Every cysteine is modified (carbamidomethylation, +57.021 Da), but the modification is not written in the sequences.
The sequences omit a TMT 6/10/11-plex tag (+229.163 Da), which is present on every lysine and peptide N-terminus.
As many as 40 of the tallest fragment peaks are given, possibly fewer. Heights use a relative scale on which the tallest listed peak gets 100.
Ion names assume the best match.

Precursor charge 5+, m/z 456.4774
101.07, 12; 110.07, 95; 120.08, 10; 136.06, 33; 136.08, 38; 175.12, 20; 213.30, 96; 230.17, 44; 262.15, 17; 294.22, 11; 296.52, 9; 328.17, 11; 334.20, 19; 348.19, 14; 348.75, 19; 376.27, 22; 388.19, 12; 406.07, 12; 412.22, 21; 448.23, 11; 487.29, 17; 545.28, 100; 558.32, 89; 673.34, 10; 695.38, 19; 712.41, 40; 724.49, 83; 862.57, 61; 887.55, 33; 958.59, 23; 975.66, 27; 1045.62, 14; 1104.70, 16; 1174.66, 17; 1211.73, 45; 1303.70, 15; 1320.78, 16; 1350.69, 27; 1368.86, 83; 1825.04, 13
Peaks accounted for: 376.27 -> y1+ | 862.57 -> y3+ | 975.66 -> y4+ | 1104.70 -> y5+ | 1320.78 -> y7+ | 294.22 -> b1++ | 724.49 -> b2+ | 887.55 -> b3+ | 296.52 -> b3+++ | 958.59 -> b4+ | 1045.62 -> b5+ | 1174.66 -> b6+ | 1303.70 -> b7+ | 110.07 -> immonium H | 136.08 -> immonium Y | 230.17 -> whole tag
Call: KHYASEEIKEK (0.99)
Modifications: only the fixed ones
Matched intensity: 41%
Taxon: Homo sapiens
Measured neutral mass: 2277.351 Da

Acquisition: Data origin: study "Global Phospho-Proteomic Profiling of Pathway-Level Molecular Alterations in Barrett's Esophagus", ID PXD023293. The material is from Homo sapiens. Recorded for this sample: material: esophageal biopsy; multiplexed: Barrett's esophagus, paired adjacent normal and non-Barrett's control biopsies. Proteolysis: trypsin. The spectra were recorded on Q Exactive HF-X. Charge deconvolution was applied to those fragments whose charge was readable.